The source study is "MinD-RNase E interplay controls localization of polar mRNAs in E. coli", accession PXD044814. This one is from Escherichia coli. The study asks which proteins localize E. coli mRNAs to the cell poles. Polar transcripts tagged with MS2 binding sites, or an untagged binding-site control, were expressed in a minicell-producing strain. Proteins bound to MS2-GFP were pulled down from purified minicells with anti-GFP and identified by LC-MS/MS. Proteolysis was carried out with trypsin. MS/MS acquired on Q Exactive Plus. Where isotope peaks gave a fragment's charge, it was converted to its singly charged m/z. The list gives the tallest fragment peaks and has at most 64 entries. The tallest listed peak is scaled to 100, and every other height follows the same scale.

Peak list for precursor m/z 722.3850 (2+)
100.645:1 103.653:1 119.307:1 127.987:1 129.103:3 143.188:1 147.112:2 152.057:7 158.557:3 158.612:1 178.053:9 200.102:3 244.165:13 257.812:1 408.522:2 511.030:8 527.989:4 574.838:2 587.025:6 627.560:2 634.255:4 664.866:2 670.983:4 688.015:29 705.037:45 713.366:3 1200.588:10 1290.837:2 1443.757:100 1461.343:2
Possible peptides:
* DGVIRVIC(cam)SAEPK: high
Elemental formula: C61H106N18O20S
Theoretical neutral mass: 1442.7551 Da
Precursor error: +0.2 ppm
Explained intensity: 49%
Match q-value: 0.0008
Source protein: Large ribosomal subunit protein bL36 (rpmJ, P0A7Q7)
Species: Escherichia coli
Order taken from the database: G2-E11
Peaks accounted for: {"y1+": 147.112, "y2+": 244.165, "y12++": 664.866, "b11+": 1200.588, "y1-H2O+": 129.103, "p-H2O++": 713.366, "p+": 1443.757}